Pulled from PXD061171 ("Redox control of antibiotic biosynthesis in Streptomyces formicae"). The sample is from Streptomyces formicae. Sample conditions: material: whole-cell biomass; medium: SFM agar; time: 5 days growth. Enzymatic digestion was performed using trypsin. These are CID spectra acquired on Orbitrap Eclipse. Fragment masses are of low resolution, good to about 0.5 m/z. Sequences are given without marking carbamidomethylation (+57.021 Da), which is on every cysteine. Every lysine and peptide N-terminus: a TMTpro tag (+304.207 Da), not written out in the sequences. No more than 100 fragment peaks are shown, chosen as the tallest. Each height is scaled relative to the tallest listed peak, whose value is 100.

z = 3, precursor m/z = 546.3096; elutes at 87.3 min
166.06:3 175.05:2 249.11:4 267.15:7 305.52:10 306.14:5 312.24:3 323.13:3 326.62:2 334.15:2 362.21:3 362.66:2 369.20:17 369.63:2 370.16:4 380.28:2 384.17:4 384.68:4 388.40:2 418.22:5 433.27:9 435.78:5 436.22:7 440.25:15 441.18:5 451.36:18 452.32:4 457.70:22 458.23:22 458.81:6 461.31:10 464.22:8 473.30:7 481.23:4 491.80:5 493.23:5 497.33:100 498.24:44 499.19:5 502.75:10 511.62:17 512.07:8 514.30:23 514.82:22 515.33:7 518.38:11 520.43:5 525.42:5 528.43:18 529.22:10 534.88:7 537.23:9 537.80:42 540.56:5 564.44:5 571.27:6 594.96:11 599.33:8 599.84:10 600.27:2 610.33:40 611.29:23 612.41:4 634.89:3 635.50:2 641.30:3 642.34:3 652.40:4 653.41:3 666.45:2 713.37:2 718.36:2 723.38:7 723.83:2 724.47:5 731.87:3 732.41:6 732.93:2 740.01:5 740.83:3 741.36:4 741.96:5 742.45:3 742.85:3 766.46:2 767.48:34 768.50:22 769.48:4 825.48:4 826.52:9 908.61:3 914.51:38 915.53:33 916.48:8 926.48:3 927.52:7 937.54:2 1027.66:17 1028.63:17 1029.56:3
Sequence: IYADFLLGAGHR (confidence 99%)
Modified residues: only the fixed ones; Molecular formula: C70[13C]7H118N18[15N]2O19; Precursor mass error: +0.7 ppm; Share of listed intensity explained: 42%; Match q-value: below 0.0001; Protein's organism: Streptomyces formicae; Order taken from the database: Y2-A3
Labelled peaks:
175.05	y1
305.52	y6^2
312.24	y2
362.21	y7^2
369.20	y3
418.22	b1
435.78	y8^2
440.25	y4
441.18	y4 13C
493.23	y9^2
497.33	y5
498.24	y5 13C
514.30	b6^2
599.84	b8^2
610.33	y6 or y11^2
634.89	b9^2
652.40	b3
731.87	b11^2
767.48	b4
768.50	b4 13C
914.51	b5
1027.66	b6